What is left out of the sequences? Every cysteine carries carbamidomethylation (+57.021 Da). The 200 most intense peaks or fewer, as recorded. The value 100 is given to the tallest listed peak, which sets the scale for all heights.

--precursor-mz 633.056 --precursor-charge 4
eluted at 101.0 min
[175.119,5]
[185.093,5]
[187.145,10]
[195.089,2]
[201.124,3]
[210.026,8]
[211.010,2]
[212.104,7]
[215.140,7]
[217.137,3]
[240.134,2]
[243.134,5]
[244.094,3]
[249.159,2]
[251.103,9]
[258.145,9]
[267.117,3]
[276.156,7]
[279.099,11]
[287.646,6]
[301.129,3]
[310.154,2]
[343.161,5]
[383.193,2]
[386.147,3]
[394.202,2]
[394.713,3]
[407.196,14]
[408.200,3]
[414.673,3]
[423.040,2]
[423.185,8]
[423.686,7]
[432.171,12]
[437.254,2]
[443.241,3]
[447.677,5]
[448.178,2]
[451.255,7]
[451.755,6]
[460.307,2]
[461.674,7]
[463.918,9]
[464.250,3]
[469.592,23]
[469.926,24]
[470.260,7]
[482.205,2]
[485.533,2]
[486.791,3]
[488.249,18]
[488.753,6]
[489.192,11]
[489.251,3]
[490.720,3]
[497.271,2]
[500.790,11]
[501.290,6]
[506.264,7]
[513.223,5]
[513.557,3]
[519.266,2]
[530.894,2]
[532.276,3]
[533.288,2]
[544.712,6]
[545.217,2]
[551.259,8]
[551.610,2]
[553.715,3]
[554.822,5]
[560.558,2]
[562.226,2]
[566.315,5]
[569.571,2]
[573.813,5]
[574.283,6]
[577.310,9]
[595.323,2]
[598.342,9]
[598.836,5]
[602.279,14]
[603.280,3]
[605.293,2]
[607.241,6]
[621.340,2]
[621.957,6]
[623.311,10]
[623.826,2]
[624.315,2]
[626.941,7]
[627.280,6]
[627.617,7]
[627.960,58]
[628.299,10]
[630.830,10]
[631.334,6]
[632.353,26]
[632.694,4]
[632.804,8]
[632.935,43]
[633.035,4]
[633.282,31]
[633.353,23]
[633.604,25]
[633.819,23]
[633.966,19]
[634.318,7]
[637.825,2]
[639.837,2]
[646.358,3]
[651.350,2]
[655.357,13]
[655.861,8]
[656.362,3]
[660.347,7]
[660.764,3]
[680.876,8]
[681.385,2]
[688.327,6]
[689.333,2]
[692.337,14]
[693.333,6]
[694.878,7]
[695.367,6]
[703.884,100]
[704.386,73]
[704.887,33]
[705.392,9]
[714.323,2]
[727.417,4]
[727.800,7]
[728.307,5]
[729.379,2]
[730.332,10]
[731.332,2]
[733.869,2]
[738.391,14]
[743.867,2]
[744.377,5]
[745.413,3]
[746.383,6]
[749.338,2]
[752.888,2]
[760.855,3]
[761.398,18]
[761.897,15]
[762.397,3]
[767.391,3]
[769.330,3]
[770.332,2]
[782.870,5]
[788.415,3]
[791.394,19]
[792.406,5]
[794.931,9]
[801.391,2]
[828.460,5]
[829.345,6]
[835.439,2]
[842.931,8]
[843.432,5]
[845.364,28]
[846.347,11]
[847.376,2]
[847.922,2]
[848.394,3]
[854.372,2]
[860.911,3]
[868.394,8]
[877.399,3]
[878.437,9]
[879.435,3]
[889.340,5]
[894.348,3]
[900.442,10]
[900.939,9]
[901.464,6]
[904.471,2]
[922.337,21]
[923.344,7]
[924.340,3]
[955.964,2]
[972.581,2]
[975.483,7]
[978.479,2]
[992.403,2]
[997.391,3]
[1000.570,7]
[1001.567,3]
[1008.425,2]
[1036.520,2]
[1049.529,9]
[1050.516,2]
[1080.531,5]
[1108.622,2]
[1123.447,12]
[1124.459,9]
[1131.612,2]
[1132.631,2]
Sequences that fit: {"MYHGIQDYDPNSPRVHLVMEK": 0.99}
Mods: none; Elemental formula: C111H169N31O33S2; From protein: Phytanoyl-CoA dioxygenase, peroxisomal (Phyh, O35386); Measured neutral mass: 2528.195 Da; Residues whose order the peaks leave open: M1-H3, P13-L17, E20-K21
What each peak is: 185.093 SP internal; 195.089 HG internal; 212.104 PN internal; 244.094 QD internal; 251.103 DY-CO internal; 258.145 y2-H2O; 267.117 a2; 276.156 y2; 279.099 DY internal; 301.129 YH internal; 407.196 y3; 408.200 y3 isotope; 414.673 b7-NH3^2+; 423.185 b7^2+; 423.686 b7^2+ isotope; 432.171 b3; 469.592 y12^3+; 469.926 y12^3+ isotope; 470.260 y12^3+ 2nd isotope; 489.192 b4; 506.264 y4; 553.715 b9-NH3^2+; 554.822 y9^2+; 562.226 b9^2+; 574.283 a5; 598.342 y10^2+; 602.279 b5; 603.280 b5 isotope; 646.358 y11-H2O^2+; 655.357 y11^2+; 655.861 y11^2+ isotope; 656.362 y11^2+ 2nd isotope; 694.878 y12-H2O^2+; 695.367 y12-NH3^2+; 703.884 y12^2+; 704.386 y12^2+ isotope; 704.887 y12^2+ 2nd isotope; 705.392 y12^2+ 3rd isotope; 730.332 b6; 731.332 b6 isotope; 752.888 y13-NH3^2+; 761.398 y13^2+; 761.897 y13^2+ isotope; 762.397 y13^2+ 2nd isotope; 842.931 y14^2+; 843.432 y14^2+ isotope; 845.364 b7; 900.442 y15^2+; 900.939 y15^2+ isotope; 955.964 y16-NH3^2+; 1008.425 b8; 1049.529 y18^2+; 1123.447 b9; 1124.459 b9 isotope

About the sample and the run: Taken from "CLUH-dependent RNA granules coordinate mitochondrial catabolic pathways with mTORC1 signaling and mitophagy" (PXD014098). The analysed material came from Mus musculus. The study asks how the mRNA-binding protein CLUH organises mitochondrial metabolism in liver cells in response to nutrients. Label-free proteomics compared primary hepatocytes from liver-specific Cluh knockout mice and wild-type littermates, under basal glucose-rich medium and after 2 h of HBSS starvation. Protein cleavage by trypsin. Run on Q Exactive, fragmented with HCD.